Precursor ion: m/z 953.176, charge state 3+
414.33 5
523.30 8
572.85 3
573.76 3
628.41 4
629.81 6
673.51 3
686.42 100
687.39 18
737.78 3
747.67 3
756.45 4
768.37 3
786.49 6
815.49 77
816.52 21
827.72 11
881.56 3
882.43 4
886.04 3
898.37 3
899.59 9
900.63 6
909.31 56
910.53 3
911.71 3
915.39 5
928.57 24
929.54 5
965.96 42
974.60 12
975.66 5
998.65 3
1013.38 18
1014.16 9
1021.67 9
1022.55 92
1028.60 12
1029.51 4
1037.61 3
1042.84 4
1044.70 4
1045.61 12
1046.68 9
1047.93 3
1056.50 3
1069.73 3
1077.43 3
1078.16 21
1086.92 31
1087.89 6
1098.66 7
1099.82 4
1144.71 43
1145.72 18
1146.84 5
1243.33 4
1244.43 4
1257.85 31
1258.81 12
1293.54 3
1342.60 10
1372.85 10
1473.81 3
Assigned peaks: 686.42 = y6 | 1022.55 = b18^2 | 815.49 = y7 | 909.31 = b16^2 | 1144.71 = b9 | 965.96 = b17^2 | 1257.85 = b10 | 1086.92 = b19^2 | 928.57 = y8 | 816.52 = y7 isotope | 1145.72 = b9 isotope | 687.39 = y6 isotope | 1013.38 = b18-18^2 | 1258.81 = b10 isotope | 1045.61 = b8 | 1028.60 = b8-17 | 974.60 = b7 | 827.72 = b6 | 1342.60 = b24^2 | 1372.85 = b11 | 1046.68 = b8 isotope | 1098.66 = y10 | 975.66 = b7 isotope | 929.54 = y8 isotope | 414.33 = b2 | 1243.33 = b22^2 | 1029.51 = b8-17 isotope | 1099.82 = y10 isotope | 628.41 = b4 | 756.45 = b5 | 1473.81 = b12
Shortlist: {"(tmt)-ALVDQAFAVLDTDGNGIIEPSEVVR": 0.99}
PTMs: a TMT 6/10/11-plex tag on the N-terminus
Calculated mass: 2856.5072 Da
Matched intensity: 82%
Bond coverage: 17 of 24
Protein: EF-hand domain-containing protein (PECAL_3P10180, A0A8J2WX70)
Organism: Pelagomonas calceolata
Measured neutral mass: 2856.506 Da
Order not fixed by the main ion series: A1-L2, V3-D4, D13-N15, P20-E22

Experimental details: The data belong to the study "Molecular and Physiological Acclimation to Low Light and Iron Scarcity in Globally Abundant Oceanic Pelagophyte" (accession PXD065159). The biological material was derived from Pelagomonas calceolata. Protein cleavage by trypsin. How were the spectra acquired? On LTQ Orbitrap Velos, using CID. Fragment m/z values are accurate only to about 0.5.